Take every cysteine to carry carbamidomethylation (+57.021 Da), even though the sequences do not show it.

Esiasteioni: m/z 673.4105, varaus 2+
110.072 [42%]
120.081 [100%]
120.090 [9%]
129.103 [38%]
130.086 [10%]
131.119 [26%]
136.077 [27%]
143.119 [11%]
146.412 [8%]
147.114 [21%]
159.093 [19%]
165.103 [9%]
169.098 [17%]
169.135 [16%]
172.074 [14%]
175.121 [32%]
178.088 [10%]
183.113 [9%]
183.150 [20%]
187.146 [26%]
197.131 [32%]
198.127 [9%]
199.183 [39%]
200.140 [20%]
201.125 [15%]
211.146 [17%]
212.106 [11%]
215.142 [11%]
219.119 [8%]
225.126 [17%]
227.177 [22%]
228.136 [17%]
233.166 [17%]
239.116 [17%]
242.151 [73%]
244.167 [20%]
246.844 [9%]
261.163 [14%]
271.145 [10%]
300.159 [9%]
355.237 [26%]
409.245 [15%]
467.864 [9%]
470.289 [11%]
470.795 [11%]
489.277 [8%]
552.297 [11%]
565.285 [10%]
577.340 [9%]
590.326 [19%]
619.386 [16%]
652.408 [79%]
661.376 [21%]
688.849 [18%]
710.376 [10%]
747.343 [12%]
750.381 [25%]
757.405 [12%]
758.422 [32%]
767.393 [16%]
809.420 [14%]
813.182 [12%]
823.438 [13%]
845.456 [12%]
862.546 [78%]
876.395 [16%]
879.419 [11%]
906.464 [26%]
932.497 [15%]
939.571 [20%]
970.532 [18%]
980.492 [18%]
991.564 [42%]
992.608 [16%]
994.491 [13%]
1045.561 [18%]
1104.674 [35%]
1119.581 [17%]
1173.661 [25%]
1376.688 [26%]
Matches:
* IQLEPLPPLTPK [0.99]
Elemental formula: C64H108N14O17 | Monoisotopic mass: 1344.8017 Da | Error: +3.5 ppm | Explained intensity: 26% | Neutral mass: 1344.806 Da
Peak identities: y1 147.114 | y2 244.167 | y6 652.408 | y8 862.546 | y10 1104.674 | b2 242.151 | b3 355.237 | y1-H2O 129.103 | y1-NH3 130.086 | b2-NH3 225.126 | int. PPLT 409.245 | int. PLPPLT 619.386

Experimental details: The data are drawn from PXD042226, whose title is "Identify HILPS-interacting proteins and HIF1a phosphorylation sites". This one is from Homo sapiens. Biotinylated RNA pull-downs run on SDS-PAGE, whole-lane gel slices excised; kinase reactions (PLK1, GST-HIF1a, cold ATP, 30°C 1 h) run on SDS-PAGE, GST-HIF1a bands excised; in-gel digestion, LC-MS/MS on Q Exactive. The protease used was trypsin. The fragmentation method was HCD, and the measurements were made on Q Exactive.